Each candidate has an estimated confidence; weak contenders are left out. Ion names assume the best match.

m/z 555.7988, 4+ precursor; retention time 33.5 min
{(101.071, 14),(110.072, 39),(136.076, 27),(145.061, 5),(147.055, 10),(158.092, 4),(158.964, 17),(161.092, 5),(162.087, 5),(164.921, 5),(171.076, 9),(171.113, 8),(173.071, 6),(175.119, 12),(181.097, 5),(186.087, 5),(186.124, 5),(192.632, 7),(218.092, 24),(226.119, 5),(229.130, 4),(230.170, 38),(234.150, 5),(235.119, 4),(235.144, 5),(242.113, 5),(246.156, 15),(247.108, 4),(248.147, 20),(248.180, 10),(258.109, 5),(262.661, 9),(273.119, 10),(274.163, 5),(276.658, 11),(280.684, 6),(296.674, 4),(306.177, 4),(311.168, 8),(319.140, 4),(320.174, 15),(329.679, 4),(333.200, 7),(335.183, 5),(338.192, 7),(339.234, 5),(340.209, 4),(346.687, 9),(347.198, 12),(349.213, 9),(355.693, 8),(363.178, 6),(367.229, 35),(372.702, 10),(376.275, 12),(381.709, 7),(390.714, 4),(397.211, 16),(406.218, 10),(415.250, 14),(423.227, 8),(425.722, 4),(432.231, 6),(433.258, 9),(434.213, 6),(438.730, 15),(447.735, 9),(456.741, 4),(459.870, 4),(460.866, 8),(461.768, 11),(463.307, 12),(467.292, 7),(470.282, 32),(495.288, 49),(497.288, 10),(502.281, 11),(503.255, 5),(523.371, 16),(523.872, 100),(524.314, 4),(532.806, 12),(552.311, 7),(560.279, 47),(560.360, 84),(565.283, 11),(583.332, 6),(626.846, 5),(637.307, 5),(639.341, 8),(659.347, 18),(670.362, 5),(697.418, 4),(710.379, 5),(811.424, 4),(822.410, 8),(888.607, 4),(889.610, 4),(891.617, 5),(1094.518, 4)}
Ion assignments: 376.275 (y1) | 463.307 (y2) | 560.360 (y3) | 280.684 (y3++) | 697.418 (y4) | 349.213 (y4++) | 433.258 (y6++) | 461.768 (y7++) | 497.288 (y8++) | 532.806 (y9++) | 583.332 (y10++) | 626.846 (y11++) | 670.362 (y12++) | 367.229 (b1) | 495.288 (b2) | 248.147 (b2++) | 296.674 (b3++) | 347.198 (b4++) | 390.714 (b5++) | 340.209 (y4-H2O++) | 338.192 (b4-H2O++) | 381.709 (b5-H2O++) | 432.231 (b6-H2O++) | 822.410 (b15-NH3++) | 339.234 (a1) | 467.292 (a2) | 226.119 (internal-AGP) | 363.178 (internal-GPAH) | 101.071 (imm(Q)) | 110.072 (imm(H)) | 230.170 (whole tag)
Peptide candidates:
* [+229.1629]-HQPTSTSSTAAGPAHPSK[+229.1629] | 0.99
Modifications: a TMT 6/10/11-plex tag on the N-terminus and a TMT 6/10/11-plex tag on K18
Chemical formula: C89[13C]8H156N26[15N]2O31
Calculated monoisotopic mass: 2219.1700 Da
Precursor mass error: -1.8 ppm
Matched intensity: 39%
Bonds covered: 16 of 17
Protein match: E1A binding protein p400 (Ep400, F6R9G0)
Order taken from the database: P13-A14

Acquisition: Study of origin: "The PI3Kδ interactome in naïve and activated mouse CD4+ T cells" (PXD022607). The origin of the sample is Mus musculus. The sample: material: CD4+ T cell blasts; extract: streptavidin affinity purification; mixed: p110δ-AviTag vs control pull-down, unstimulated vs TCR-stimulated. The digesting enzyme was trypsin. Mass spectrometer: Q Exactive Plus. Fragmentation method: HCD.